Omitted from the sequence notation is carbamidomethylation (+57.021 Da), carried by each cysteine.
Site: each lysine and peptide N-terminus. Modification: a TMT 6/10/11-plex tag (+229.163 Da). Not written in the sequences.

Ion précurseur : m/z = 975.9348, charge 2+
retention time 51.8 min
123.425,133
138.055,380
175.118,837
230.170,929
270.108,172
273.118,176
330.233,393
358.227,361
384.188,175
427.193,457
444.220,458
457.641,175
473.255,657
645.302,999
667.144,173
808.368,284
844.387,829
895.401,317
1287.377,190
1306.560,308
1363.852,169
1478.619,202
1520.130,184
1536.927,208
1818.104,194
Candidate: QDGDYSPDNSAQPGDR, probability 0.99
Modifications: only the fixed ones | Mass error: -0.2 ppm | Share of listed intensity explained: 81% | Cleavages seen: 8 of 15 | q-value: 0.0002 | Protein match: 2-oxoadipate dehydrogenase complex component E1 (DHTKD1, Q96HY7) | Location: 309-324 | Observed mass: 1949.855 Da
Ions assigned: 175.118 (y1) | 444.220 (y4) | 844.387 (y8) | 1306.560 (y12) | 1478.619 (y14) | 358.227 (b1) | 473.255 (b2) | 645.302 (b4) | 808.368 (b5) | 895.401 (b6) | 273.118 (y2-NH3) | 427.193 (y4-NH3) | 330.233 (a1) | 270.108 (int(PGD)) | 384.188 (int(SAQP)) | 230.170 (cleaved tag)

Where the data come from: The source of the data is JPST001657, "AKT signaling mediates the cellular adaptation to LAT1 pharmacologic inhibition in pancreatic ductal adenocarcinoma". Organism of origin: Homo sapiens. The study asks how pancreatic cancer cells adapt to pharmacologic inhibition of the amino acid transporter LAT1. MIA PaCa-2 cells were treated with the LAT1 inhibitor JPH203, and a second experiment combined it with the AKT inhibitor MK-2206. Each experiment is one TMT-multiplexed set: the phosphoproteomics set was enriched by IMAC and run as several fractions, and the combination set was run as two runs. Cell lysates digested, labelled with tandem mass tags, phosphopeptides enriched by immobilized metal affinity chromatography (stepwise elution fractions); LC-MS/MS on a Q Exactive with MS2-based TMT quantitation. Sample details: strain: MIA PaCa-2; material: cells. Cleavage enzyme: trypsin. For these measurements the instrument was Q Exactive.